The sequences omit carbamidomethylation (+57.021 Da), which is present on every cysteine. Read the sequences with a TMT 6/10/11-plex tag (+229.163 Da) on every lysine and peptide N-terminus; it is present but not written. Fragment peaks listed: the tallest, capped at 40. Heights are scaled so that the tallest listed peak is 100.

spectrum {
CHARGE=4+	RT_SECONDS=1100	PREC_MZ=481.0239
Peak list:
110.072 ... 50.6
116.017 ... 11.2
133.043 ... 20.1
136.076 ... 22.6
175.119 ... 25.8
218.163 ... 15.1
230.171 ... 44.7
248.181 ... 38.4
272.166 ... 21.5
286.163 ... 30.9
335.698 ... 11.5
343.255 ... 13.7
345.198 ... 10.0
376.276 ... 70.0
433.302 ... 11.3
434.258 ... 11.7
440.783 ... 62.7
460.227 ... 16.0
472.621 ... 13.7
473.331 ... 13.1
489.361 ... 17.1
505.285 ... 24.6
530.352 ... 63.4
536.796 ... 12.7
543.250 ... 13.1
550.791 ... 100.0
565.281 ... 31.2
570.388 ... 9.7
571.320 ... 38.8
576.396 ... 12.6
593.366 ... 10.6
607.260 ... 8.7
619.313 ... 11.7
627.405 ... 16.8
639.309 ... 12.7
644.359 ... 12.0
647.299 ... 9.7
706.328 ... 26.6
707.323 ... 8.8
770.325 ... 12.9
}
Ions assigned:
* 376.276 = y_1 +K
* 433.302 = y_2 +G
* 530.352 = y_3 +P
* 627.405 = y_4 +P
* 550.791 = b_8++
* 133.043 = immonium C(cam)
* 230.171 = intact tag
Best hit: TGTPTRPCPPPPGK [90%]
Modifications: only the fixed ones; Calculated monoisotopic mass: 1920.0657 Da; Precursor mass error: +0.4 ppm; Matched intensity: 34%; Backbone bonds with an ion: 5 of 13; Protein's organism: Rattus norvegicus; Stretches of unproven order: T1-C8
Apparently also in the isolation window: FGHVYM[+15.9949]GNNR, 3+, precursor 480.57. Ions: y_1 175.119, y_4 460.227, b_3 571.320, y_5 607.260, y_6 770.325

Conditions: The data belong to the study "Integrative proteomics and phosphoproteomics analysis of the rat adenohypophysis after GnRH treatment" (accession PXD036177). Species: Rattus norvegicus. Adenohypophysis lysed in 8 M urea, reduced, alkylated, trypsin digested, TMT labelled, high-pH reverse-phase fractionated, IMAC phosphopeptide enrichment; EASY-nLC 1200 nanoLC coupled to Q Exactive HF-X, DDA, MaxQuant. Recorded for this sample: material: adenohypophysis; multiplexed conditions: negative control and GnRH (gonadorelin) treated. Digestion of the proteins employed trypsin. The peptide ions were fragmented by HCD.